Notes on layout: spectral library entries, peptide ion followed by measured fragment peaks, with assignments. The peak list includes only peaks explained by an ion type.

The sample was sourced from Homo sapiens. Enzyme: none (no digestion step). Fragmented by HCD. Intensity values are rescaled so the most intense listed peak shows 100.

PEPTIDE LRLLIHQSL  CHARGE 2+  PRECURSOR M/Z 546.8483
- 609.445|100% b5
- 110.071|97% immonium H
- 746.505|57% b6
- 581.451|48% a5
- 718.509|33% a6
- 496.361|32% b4
- 101.071|26% immonium Q
- 373.756|20% b6++
- 437.784|20% b7++
- 253.166|17% b2-NH3
- 266.126|15% HQ internal
- 329.182|13% y3-H2O
- 468.365|13% a4
- 132.102|12% y1
- 538.339|12% parent-NH3++
- 366.249|9% b3-NH3
- 219.133|8% y2
- 270.192|8% b2
- 481.797|7% y8-NH3++
- 216.098|7% QS internal
- 484.252|6% y4
- 481.300|5% b8++
- 479.336|5% b4-NH3
- 188.103|5% QS-CO internal
- 347.192|4% y3
- 198.088|4% QS-H2O internal
- 729.484|4% b6-NH3
- 355.282|3% a3
Estimated probability: 0.99

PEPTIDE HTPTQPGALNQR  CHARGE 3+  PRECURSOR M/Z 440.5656
- 419.198|100% b4-H2O
- 175.119|17% y1
- 755.414|11% y7
- 110.071|10% immonium H
- 658.362|10% y6
- 239.113|8% b2
- 327.168|5% PTQ internal
- 565.274|5% b5
- 573.292|4% b11++
- 417.215|4% y3
- 547.270|4% b5-H2O
- 378.211|4% y7++
- 601.336|4% y5
- 530.295|4% y4
- 210.107|3% b4-H2O++
Estimated probability: 0.99

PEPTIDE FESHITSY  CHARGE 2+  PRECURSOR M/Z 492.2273
- 120.081|100% immonium F
- 182.081|72% y1
- 136.076|50% immonium Y
- 269.114|41% y2
- 249.124|38% a2
- 501.210|31% b4
- 225.099|31% SH internal
- 338.183|25% SHI internal
- 614.292|19% b5
- 354.142|18% ESH internal
- 586.296|18% a5
- 473.215|17% a4
- 439.230|16% SHIT internal
- 697.331|12% b6-H2O
- 715.341|12% b6
- 707.335|12% y6
- 110.072|11% immonium H
- 467.225|11% ESHI internal
- 277.118|10% b2
- 802.377|10% b7
- 784.362|10% b7-H2O
- 336.129|8% ESH-H2O internal
- 483.197|8% b4-H2O
- 251.105|8% b4++
- 836.378|7% y7
- 251.150|7% HI internal
- 189.087|6% TS internal
- 197.104|6% SH-CO internal
- 349.171|5% b6-H2O++
- 620.300|4% y5
- 161.092|4% TS-CO internal
- 215.139|3% IT internal
Estimated probability: 0.99

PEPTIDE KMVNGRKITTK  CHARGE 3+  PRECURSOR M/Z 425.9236
- 574.335|100% y10++
- 129.102|83% y1-H2O
- 508.814|43% y9++
- 420.248|32% parent-NH3+++
- 147.113|24% y1
- 130.086|24% y1-NH3
- 565.335|21% b10++
- 565.829|21% y10-NH3++
- 917.557|20% y8
- 248.161|18% y2
- 900.526|14% y8-NH3
- 459.282|9% y8++
- 556.821|9% b10-NH3++
- 349.208|9% y3
- 686.383|8% b6
- 456.272|7% NGRK internal
- 499.811|7% y9-H2O++
- 243.115|6% b2-NH3
- 803.511|5% y7
- 230.149|5% y2-H2O
- 116.071|3% y2-NH3++
Estimated probability: 0.99

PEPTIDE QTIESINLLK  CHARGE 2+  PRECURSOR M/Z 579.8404
- 570.838|100% parent-H2O++
- 312.155|93% IES-H2O internal
- 816.477|79% y7
- 687.439|66% y6
- 213.087|59% b2-NH3
- 929.561|53% y8
- 330.166|41% IES internal
- 487.325|32% y4
- 768.393|27% b7-H2O
- 129.102|27% y1-H2O
- 147.113|24% y1
- 260.196|22% y2
- 212.103|22% b2-H2O
- 881.480|20% b8-H2O
- 230.113|18% b2
- 798.475|15% y7-H2O
- 315.164|12% SIN internal
- 541.262|12% b5-H2O
Estimated probability: 0.99